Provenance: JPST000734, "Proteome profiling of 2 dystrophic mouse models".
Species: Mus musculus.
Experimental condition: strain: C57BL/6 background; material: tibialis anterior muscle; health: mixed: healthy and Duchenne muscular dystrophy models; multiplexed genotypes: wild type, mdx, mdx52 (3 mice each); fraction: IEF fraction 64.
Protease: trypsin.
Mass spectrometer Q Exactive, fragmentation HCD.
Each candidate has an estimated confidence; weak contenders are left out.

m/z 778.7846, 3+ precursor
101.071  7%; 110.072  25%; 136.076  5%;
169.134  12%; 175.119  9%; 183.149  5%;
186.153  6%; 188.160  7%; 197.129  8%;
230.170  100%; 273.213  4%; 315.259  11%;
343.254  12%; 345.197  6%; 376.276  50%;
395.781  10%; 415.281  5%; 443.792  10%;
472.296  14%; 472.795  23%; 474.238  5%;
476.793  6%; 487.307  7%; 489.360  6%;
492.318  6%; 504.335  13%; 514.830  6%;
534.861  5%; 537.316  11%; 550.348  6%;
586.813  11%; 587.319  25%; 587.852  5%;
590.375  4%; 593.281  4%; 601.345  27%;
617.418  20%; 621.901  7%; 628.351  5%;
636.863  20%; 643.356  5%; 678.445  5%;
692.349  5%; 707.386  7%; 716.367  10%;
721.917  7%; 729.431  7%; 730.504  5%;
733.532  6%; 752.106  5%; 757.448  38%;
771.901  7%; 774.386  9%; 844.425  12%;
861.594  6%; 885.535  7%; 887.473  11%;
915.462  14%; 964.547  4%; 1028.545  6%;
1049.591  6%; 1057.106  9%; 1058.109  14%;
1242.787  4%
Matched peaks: y1 376.276, y2 733.532, y3 861.594, b1 343.254, b2 472.296, b3 587.319, b4 716.367, b5 844.425, b6 915.462, b7 1028.545, y7-64 1242.787, a1 315.259, a6 887.473, precursor-64(3+) 757.448, imm Q 101.071, tag ion 230.170
Call: [+229.1629]-IEDEQALGM[+15.9949]QLQK[+229.1629]K[+229.1629], near certain
Modified residues: a TMT 6/10/11-plex tag on the N-terminus, oxidation on M9, a TMT 6/10/11-plex tag on K13 and a TMT 6/10/11-plex tag on K14 | Monoisotopic mass: 2333.3233 Da | Bonds covered: 10 of 13 | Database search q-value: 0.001 | Residues the ladder does not order: G8-L11